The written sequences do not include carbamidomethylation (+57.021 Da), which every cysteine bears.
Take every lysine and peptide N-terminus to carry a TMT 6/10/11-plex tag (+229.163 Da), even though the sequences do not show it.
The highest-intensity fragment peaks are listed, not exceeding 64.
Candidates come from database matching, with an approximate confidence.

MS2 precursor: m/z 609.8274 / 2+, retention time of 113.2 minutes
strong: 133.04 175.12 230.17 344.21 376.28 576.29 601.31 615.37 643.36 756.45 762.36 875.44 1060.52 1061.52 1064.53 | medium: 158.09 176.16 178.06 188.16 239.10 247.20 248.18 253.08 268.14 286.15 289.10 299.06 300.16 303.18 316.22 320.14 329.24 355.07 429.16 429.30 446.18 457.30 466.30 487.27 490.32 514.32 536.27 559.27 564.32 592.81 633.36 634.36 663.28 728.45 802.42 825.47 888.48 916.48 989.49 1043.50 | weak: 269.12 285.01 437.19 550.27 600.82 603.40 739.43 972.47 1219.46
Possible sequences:
- NLGELCQR 99%
PTMs: only the fixed ones | Elemental formula: C47[13C]4H88N15[15N]O16S | Monoisotopic mass: 1217.6389 Da | Explained intensity: 60% | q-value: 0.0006 | Measured neutral mass: 1217.640 Da | Residues whose order the peaks leave open: none
Assignments:
* 133.04 = immonium C(cam)
* 158.09 = y1-NH3
* 175.12 = y1
* 230.17 = whole tag
* 286.15 = y2-NH3
* 289.10 = int(CQ)
* 300.16 = int(LGE)
* 303.18 = y2
* 316.22 = a1
* 344.21 = b1
* 429.30 = a2
* 446.18 = y3-NH3
* 457.30 = b2
* 514.32 = b3
* 559.27 = y4-NH3
* 576.29 = y4
* 600.82 = prec-H2O++
* 601.31 = prec-NH3++
* 615.37 = a4
* 643.36 = b4
* 728.45 = a5
* 739.43 = b5-NH3
* 756.45 = b5
* 762.36 = y6
* 875.44 = y7
* 888.48 = a6
* 916.48 = b6

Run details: In terms of species, the sample is from Homo sapiens. Sample details: material: lung tissue; clinical group: never-smoker lung adenocarcinoma without EGFR or ALK alteration; extract: tryptic peptides, high-pH reversed-phase fraction, global proteome; fraction: 15. The sample was digested using trypsin. Instrument and fragmentation method: Q Exactive, HCD.